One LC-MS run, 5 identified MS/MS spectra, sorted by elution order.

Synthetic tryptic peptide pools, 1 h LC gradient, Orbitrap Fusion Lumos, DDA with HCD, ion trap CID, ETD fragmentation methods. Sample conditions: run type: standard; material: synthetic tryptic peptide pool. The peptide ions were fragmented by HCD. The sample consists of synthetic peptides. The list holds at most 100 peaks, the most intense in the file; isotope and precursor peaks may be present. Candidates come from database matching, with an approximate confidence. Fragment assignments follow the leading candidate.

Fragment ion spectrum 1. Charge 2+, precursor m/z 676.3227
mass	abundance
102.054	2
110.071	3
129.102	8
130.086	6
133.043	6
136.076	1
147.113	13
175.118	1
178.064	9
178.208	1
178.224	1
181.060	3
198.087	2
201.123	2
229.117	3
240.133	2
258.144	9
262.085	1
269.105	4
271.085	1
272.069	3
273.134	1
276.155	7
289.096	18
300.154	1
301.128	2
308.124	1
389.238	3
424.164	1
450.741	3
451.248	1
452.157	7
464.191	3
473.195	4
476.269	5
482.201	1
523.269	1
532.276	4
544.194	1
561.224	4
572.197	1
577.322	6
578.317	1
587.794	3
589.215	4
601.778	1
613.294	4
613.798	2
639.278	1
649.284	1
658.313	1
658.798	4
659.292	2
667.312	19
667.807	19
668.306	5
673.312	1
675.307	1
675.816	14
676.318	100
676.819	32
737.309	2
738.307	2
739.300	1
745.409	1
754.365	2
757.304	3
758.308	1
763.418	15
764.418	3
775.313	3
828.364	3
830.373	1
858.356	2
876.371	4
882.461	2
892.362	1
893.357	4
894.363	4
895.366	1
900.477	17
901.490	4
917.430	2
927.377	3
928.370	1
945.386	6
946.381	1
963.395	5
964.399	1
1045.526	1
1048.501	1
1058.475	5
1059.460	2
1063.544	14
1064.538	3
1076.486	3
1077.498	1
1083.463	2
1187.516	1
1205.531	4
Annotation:
- y1 +K, 147.113
- y2 +E, 276.155
- y3 +L, 389.238
- y4 +S, 476.269
- y5 +T, 577.322
- y7 +SV, 763.418
- y8 +H, 900.477
- y8++, 450.741
- y9 +Y, 1063.544
- y9++, 532.276
- b2 +C(+57.02)Q, 289.096
- b3 +Y, 452.157
- b4 +H, 589.215
- b6 +SV, 775.313
- b7 +T, 876.371
- b8 +S, 963.395
- b8++, 482.201
- b9 +L, 1076.486
- b10 +E, 1205.531
- y1-H2O, 129.102
- y1-NH3, 130.086
- y2-H2O, 258.144
- y7-H2O, 745.409
- y8-H2O, 882.461
- y9-H2O, 1045.526
- y9-H2O++, 523.269
- y10-NH3++, 587.794
- b2-H2O, 271.085
- b2-NH3, 272.069
- b4-NH3, 572.197
- b6-H2O, 757.304
- b7-H2O, 858.356
- b8-H2O, 945.386
- b8-H2O++, 473.195
- b9-H2O, 1058.475
- b9-NH3, 1059.460
- b10-H2O, 1187.516
- a1, 133.043
- a3, 424.164
- a4, 561.224
- parent-H2O++, 667.312
- parent++, 676.318
- int(VT), 201.123
- int(YH-CO), 273.134
- int(YH), 301.128
- immonium E, 102.054
- immonium H, 110.071
- immonium Y, 136.076
- y8++ 13C, 451.248
- y5 13C, 578.317
- parent-H2O++ 13C, 667.807
- parent-H2O++ 13C2, 668.306
- parent++ 13C, 676.819
- b6-H2O 13C, 758.308
- y7 13C, 764.418
- y8 13C, 901.490
- b8-H2O 13C, 946.381
- b8 13C, 964.399
- y9 13C, 1064.538
- b9 13C, 1077.498
What it could be:
* C(+57.02)QYHSVTSLEK | 90%
Bond coverage: 8 of 10 | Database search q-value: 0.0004

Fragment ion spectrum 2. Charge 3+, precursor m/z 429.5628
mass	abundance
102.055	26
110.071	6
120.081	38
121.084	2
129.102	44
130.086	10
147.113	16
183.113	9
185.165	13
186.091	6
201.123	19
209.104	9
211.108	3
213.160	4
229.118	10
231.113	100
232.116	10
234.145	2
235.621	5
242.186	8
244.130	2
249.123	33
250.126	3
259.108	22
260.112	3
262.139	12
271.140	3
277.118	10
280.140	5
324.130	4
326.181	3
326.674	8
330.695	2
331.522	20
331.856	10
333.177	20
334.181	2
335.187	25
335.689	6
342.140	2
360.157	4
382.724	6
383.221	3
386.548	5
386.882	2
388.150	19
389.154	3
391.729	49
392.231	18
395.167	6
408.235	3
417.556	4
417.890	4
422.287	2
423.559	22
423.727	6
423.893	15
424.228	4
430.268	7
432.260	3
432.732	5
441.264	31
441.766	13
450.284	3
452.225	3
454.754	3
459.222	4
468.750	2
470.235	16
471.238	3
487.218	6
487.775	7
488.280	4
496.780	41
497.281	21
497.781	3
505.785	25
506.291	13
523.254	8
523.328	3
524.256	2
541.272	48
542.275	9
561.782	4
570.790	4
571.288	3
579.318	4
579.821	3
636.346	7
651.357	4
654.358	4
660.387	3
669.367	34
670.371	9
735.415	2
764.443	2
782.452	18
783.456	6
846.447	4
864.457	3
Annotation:
- y1 +K, 147.113
- y2 +D, 262.139
- y3 +A, 333.177
- y4 +H, 470.235
- y4++, 235.621
- y5 +A, 541.272
- y5++, 271.140
- y6 +K, 669.367
- y6++, 335.187
- y7 +L, 782.452
- y7++, 391.729
- y8++ +V, 441.264
- y9++ +E, 505.785
- y10++ +F, 579.318
- y10+++, 386.548
- b2 +EF, 277.118
- b10++, 570.790
- y1-H2O, 129.102
- y1-NH3, 130.086
- y2-H2O, 244.130
- y4-H2O, 452.225
- y6-H2O, 651.357
- y6-H2O++, 326.181
- y6-NH3++, 326.674
- y7-H2O, 764.443
- y7-H2O++, 382.724
- y8-H2O++, 432.260
- y9-H2O++, 496.780
- b2-H2O, 259.108
- b3-H2O, 388.150
- b4-H2O, 487.218
- b8-H2O++, 468.750
- b10-H2O++, 561.782
- a1, 102.055
- a2, 249.123
- parent-H2O+++, 423.559
- int(VL-CO), 185.165
- int(EV-CO), 201.123
- int(AH), 209.104
- int(EV-H2O), 211.108
- int(VL), 213.160
- int(EV), 229.118
- int(LK), 242.186
- int(AHA), 280.140
- int(HAD), 324.130
- int(AHAD), 395.167
- int(KAHA), 408.235
- int(LKAH), 450.284
- immonium H, 110.071
- immonium F, 120.081
- immonium F 13C, 121.084
- a2 13C, 250.126
- b2-H2O 13C, 260.112
- y3 13C, 334.181
- y6++ 13C, 335.689
- y7-H2O++ 13C, 383.221
- y10+++ 13C, 386.882
- b3-H2O 13C, 389.154
- y7++ 13C, 392.231
- parent-H2O+++ 13C, 423.893
- parent-H2O+++ 13C2, 424.228
- y8++ 13C, 441.766
- y4 13C, 471.238
- y9-H2O++ 13C, 497.281
- y9-H2O++ 13C2, 497.781
- y9++ 13C, 506.291
- y5 13C, 542.275
- b10++ 13C, 571.288
- y10++ 13C, 579.821
- y6 13C, 670.371
- y7 13C, 783.456
What it could be:
* EFEVLKAHADK | 99%
Bond coverage: 10 of 10 | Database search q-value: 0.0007

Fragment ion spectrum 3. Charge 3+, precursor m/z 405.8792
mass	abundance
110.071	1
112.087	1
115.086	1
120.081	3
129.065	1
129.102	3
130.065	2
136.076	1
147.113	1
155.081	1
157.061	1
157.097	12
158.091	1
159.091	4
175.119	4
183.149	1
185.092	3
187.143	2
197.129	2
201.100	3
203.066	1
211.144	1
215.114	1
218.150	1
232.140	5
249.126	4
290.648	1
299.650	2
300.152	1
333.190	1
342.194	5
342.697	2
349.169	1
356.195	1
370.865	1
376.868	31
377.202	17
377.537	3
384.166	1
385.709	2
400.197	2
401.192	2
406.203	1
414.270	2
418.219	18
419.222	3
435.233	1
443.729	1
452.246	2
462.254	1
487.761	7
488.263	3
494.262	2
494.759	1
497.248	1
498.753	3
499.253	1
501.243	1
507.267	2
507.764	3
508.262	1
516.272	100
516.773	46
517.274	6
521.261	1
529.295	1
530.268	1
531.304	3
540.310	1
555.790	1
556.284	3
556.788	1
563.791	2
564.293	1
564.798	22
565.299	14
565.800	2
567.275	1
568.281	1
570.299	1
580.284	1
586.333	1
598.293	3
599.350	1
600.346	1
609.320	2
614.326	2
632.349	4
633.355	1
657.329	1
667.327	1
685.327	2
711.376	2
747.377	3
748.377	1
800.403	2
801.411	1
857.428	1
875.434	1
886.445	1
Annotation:
- y1 +R, 175.119
- y2 +G, 232.140
- y3 +W, 418.219
- y4 +L, 531.304
- y5 +T, 632.349
- y6 +D, 747.377
- y7++ +R, 452.246
- y8++ +A, 487.761
- y9++ +G, 516.272
- y10++ +P, 564.798
- y10+++, 376.868
- b2 +SP, 185.092
- b7, 685.327
- b10++ +LWG, 521.261
- y1-NH3, 158.091
- y2-NH3, 215.114
- y3-NH3, 401.192
- y3-NH3++, 201.100
- y7-NH3, 886.445
- y7-NH3++, 443.729
- y9-H2O++, 507.267
- y10-H2O++, 555.790
- y10-NH3++, 556.284
- a2, 157.097
- a7, 657.329
- int(GA), 129.065
- int(PG), 155.081
- int(GARD), 400.197
- int(PGARD), 497.248
- int(PGARDT), 598.293
- immonium R-NH3, 112.087
- immonium W, 159.091
- y10+++ 13C, 377.202
- y10+++ 13C2, 377.537
- y3 13C, 419.222
- y8++ 13C, 488.263
- y9++ 13C, 516.773
- y9++ 13C2, 517.274
- y10-NH3++ 13C, 556.788
- y10++ 13C, 565.299
- y10++ 13C2, 565.800
- y5 13C, 633.355
- y6 13C, 748.377
What it could be:
* SPGARDTLWGR | 99%
Bond coverage: 10 of 10 | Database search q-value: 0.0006

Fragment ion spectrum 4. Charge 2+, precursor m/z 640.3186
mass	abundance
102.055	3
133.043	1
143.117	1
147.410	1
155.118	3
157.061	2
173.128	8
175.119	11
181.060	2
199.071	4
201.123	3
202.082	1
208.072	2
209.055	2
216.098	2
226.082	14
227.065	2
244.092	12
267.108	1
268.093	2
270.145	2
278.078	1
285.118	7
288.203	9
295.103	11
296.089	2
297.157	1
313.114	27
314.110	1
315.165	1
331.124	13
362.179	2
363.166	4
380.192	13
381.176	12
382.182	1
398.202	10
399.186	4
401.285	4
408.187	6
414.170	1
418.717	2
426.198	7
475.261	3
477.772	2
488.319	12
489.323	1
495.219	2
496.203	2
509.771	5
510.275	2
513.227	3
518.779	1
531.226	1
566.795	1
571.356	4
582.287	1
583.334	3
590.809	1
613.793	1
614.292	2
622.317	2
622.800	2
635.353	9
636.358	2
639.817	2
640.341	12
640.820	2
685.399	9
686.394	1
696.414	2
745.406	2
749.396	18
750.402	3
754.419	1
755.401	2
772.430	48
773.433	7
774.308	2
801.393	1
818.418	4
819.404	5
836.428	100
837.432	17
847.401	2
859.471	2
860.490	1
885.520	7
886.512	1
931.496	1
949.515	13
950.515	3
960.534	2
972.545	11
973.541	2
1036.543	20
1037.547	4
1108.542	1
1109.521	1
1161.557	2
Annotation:
- y1 +R, 175.119
- y2 +L, 288.203
- y3 +L, 401.285
- y4 +S, 488.319
- y5 +M(+15.99), 635.353
- y6 +N, 749.396
- y7 +S, 836.428
- y7++, 418.717
- y8 +I, 949.515
- y8++, 475.261
- y9 +S, 1036.543
- y9++, 518.779
- b2 +EN, 244.092
- b3 +S, 331.124
- y5-CH4SO, 571.356
- y6-CH4SO, 685.399
- y7-CH4SO, 772.430
- y7-H2O, 818.418
- y7-NH3, 819.404
- y8-CH4SO, 885.520
- y8-H2O, 931.496
- y9-CH4SO, 972.545
- y9-H2O++, 509.771
- y10-H2O++, 566.795
- b2-H2O, 226.082
- b2-NH3, 227.065
- b3-H2O, 313.114
- b4-H2O, 426.198
- b5-H2O, 513.227
- b7-H2O, 774.308
- a1, 102.055
- a2, 216.098
- int(SI-CO), 173.128
- int(SI), 201.123
- int(NS), 202.082
- int(NSI-H2O), 297.157
- int(NSI), 315.165
- y4 13C, 489.323
- y9-H2O++ 13C, 510.275
- y5 13C, 636.358
- y6-CH4SO 13C, 686.394
- y6 13C, 750.402
- y7-CH4SO 13C, 773.433
- y7 13C, 837.432
- y8-CH4SO 13C, 886.512
- y8 13C, 950.515
- y9-CH4SO 13C, 973.541
- y9 13C, 1037.547
What it could be:
* ENSISNM(+15.99)SLLR | 99%
Bond coverage: 9 of 10 | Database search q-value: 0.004
Looks chimeric with: SAC(+57.02)TYLASHLR (2+, m/z 639.82): y5 583.334, y6 696.414, y7 859.471, y8 960.534

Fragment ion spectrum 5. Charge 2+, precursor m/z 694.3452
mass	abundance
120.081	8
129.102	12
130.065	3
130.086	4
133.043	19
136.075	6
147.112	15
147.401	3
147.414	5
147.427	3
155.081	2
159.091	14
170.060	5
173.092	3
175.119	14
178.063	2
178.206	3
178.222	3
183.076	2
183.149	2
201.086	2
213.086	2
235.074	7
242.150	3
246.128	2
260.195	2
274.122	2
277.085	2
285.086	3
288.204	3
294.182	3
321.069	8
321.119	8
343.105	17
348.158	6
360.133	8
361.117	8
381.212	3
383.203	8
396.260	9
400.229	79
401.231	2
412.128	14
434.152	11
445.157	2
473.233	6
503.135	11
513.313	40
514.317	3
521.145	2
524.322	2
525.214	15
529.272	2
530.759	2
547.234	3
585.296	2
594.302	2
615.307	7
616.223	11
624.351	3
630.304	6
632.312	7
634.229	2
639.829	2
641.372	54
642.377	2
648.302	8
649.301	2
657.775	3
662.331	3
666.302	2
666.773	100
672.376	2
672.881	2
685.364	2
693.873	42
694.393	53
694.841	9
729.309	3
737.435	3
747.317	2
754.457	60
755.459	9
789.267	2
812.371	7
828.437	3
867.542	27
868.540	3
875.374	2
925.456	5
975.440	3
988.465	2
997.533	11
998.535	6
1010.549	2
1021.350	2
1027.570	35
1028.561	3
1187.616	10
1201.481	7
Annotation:
- y1 +R, 175.119
- y3 +PQ, 400.229
- y4 +L, 513.313
- y5 +Q, 641.372
- y6 +L, 754.457
- y7 +L, 867.542
- y8 +C(+57.02), 1027.570
- y9 +C(+57.02), 1187.616
- y9++, 594.302
- b2 +EA, 201.086
- b3 +C(+57.02), 361.117
- b4 +C(+57.02), 521.145
- b5 +L, 634.229
- b6 +L, 747.317
- b7 +Q, 875.374
- b8 +L, 988.465
- y3-NH3, 383.203
- y5-NH3, 624.351
- y6-NH3, 737.435
- y8-NH3, 1010.549
- b2-H2O, 183.076
- b3-H2O, 343.105
- b4-H2O, 503.135
- b5-H2O, 616.223
- b6-H2O, 729.309
- a2, 173.092
- int(LQ), 242.150
- int(C(+57.02)L-CO), 246.128
- int(C(+57.02)L), 274.122
- int(C(+57.02)C(+57.02)), 321.069
- int(C(+57.02)C(+57.02)L), 434.152
- int(C(+57.02)C(+57.02)LL), 547.234
- immonium C(cam), 133.043
- y3 13C, 401.231
- y4 13C, 514.317
- y5 13C, 642.377
- y6 13C, 755.459
- y7 13C, 868.540
- y8 13C, 1028.561
What it could be:
* EAC(+57.02)C(+57.02)LLQLPQR | 99%
Bond coverage: 8 of 10 | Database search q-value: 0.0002